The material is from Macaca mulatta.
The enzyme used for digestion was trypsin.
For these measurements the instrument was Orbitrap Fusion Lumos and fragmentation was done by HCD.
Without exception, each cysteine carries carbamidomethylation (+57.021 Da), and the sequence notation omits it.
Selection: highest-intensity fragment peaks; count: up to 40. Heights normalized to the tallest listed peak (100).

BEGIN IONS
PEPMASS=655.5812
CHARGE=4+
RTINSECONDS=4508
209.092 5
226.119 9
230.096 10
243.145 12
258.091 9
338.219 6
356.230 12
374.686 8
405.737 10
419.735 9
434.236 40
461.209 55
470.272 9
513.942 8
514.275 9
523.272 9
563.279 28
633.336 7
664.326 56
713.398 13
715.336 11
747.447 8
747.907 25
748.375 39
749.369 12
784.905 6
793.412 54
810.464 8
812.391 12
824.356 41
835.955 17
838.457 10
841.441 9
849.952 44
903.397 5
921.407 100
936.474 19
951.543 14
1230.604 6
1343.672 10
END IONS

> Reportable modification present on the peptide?
No reportable modification.

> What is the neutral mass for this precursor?
It comes to 2618.296 Da, via (m/z − 1.00728) × 4.

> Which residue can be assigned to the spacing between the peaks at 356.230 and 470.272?
Peak-to-peak difference 114.042; matches asparagine (N), residue mass 114.043.

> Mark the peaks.
y8 = 921.407, y6 = 664.326, y8++ = 461.209, b13++ = 793.412, b14++ = 849.952, y7 = 824.356, y4 = 434.236, y5 = 563.279, y16++ = 936.474, b12++ = 713.398, b2 = 243.145, b3 = 356.230, internal PC-CO = 230.096, b4 = 470.272, b14-NH3++ = 841.441, internal PC = 258.091, b2-NH3 = 226.119, b6++ = 374.686, b5 = 633.336, b3-H2O = 338.219, b13-NH3++ = 784.905, y8-H2O = 903.397

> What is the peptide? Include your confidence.
NKLNYDPTIRPICLPCTEGTTR
Match probability: 0.99

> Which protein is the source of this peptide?
Complement C2 (C2, F6YJW2), residues 1085 to 1106 (other genes whose proteins hold it: 1).

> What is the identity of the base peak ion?
It is y8 at m/z 921.407: the last 8 residues (PCTEGTTR), charge 1+.

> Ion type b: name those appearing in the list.
b2, b3, b4, b5, b6, b12, b13 and b14.